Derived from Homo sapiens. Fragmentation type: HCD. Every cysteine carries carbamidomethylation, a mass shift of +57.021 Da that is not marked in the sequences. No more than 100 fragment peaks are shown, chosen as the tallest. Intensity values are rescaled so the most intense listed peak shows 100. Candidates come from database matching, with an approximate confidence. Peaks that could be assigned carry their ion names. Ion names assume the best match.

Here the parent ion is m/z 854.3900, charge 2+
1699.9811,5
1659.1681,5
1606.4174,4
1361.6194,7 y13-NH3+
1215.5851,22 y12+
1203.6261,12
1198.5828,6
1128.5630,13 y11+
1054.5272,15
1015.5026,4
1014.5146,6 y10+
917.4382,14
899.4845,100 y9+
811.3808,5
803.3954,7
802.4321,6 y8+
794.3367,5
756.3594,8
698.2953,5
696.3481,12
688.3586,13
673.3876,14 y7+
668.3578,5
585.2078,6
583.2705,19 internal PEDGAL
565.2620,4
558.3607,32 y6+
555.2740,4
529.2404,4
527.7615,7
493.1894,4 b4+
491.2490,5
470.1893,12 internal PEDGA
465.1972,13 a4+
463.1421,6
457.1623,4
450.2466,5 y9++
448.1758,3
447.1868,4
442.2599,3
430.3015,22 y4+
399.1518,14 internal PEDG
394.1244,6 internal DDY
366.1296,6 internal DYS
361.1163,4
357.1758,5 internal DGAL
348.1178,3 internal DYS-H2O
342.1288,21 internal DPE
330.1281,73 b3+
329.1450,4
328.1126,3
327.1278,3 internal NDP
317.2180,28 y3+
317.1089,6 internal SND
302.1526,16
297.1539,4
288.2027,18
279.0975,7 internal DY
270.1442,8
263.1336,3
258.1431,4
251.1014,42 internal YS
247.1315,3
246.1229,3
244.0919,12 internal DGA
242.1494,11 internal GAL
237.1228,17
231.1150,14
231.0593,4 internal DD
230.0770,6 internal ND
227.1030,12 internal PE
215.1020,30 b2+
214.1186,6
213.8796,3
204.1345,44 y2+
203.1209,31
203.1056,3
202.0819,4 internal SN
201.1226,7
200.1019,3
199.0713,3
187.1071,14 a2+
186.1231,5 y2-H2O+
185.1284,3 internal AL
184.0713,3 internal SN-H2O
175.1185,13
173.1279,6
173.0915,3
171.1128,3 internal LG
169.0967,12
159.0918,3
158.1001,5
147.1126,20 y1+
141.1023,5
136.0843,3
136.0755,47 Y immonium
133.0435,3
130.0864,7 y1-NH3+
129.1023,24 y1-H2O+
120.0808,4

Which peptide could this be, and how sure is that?
VDDYSNDPEDGALLGK (0.99)

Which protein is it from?
Polypeptide N-acetylgalactosaminyltransferase 2 (GALNT2, Q10471), residues 174 to 189.